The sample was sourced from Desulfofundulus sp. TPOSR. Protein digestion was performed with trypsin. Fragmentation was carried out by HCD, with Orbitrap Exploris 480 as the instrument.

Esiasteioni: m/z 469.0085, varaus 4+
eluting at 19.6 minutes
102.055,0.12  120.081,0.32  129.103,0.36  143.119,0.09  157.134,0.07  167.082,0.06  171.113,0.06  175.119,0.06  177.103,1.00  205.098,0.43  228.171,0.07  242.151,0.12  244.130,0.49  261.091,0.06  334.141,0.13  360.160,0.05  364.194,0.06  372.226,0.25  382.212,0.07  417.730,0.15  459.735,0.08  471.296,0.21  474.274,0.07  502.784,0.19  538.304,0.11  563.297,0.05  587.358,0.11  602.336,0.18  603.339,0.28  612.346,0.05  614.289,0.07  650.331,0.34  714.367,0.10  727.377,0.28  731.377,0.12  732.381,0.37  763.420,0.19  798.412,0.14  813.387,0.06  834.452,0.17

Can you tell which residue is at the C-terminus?
R, arginine.

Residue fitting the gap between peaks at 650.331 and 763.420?
The two peaks differ by 113.089; this matches leucine or isoleucine (L/I), residue mass 113.084.

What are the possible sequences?
IVRAGDDAAGLAISEKMR (99%)

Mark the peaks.
Imm-E 102.055
y1 175.119
AGL internal 242.151
b7^2 364.194
y6^2 382.212
y7^2 417.730
y8^2 474.274
y9^2 502.784
y10^2 538.304
y4 563.297
b13-H2O^2 603.339
b6 612.346
y5 650.331
b7 727.377
y6 763.420
b8 798.412
y7 834.452

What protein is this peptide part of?
Flagellin (SAMN02745219_02768, A0A1M6K292, Desulfofundulus thermosubterraneus), residues 36 to 53.

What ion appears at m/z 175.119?
At m/z 175.119: y1, corresponding to the last residue (R), charge 1+.

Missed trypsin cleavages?
Total missed: 2 (after R3 and K16).

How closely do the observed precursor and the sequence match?
The calculated m/z is 469.0045, so the error is +8.6 ppm.